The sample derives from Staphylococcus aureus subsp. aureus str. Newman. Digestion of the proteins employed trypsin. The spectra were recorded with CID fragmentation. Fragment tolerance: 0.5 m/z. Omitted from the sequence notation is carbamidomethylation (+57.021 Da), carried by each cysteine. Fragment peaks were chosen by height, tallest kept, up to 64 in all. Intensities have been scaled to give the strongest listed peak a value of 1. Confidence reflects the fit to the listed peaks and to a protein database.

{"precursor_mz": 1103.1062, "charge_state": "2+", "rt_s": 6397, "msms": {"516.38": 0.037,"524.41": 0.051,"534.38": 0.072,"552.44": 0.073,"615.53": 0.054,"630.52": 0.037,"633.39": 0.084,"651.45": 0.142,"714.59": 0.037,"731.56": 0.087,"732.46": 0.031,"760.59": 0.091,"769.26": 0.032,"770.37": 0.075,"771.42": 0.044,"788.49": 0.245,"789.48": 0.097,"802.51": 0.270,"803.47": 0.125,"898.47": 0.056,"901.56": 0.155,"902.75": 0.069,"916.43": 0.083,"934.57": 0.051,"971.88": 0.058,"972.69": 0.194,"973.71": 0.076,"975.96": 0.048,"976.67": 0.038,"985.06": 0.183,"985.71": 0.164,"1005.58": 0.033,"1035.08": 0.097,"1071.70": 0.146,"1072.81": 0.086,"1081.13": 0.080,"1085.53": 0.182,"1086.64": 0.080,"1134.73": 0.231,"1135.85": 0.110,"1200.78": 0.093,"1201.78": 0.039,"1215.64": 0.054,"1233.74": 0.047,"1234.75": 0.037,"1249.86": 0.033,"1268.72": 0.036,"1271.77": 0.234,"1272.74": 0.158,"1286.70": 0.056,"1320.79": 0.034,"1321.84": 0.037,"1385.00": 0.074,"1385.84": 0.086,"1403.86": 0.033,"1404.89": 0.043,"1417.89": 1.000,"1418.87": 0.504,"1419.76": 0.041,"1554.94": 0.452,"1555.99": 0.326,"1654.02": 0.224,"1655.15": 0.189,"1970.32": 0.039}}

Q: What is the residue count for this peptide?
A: Number of residues: 19.

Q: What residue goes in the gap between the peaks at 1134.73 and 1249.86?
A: Spacing 115.13 -> aspartate (D), residue mass 115.03.

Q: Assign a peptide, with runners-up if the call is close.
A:
* HVTTIVHPADYQEVLTLLR, 0.99

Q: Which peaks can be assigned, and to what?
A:
1417.89 → y12
1418.87 → y12 isotope
1554.94 → y13
1555.99 → y13 isotope
788.49 → b7
1134.73 → y9
1654.02 → y14
1655.15 → y14 isotope
985.06 → y17 2+
1071.70 → b10
651.45 → b6
1135.85 → y9 isotope
789.48 → b7 isotope
760.59 → a7
1072.81 → b10 isotope
633.39 → b6-H2O
552.44 → b5
534.38 → b5-H2O
971.88 → y8
615.53 → y5
524.41 → a5
934.57 → y16 2+
1234.75 → b11
714.59 → y6
1320.79 → y11
1249.86 → y10

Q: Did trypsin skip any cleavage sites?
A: No missed cleavages.

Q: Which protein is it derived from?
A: Bifunctional purine biosynthesis protein PurH (purH, A6QFT1), residues 139 to 157.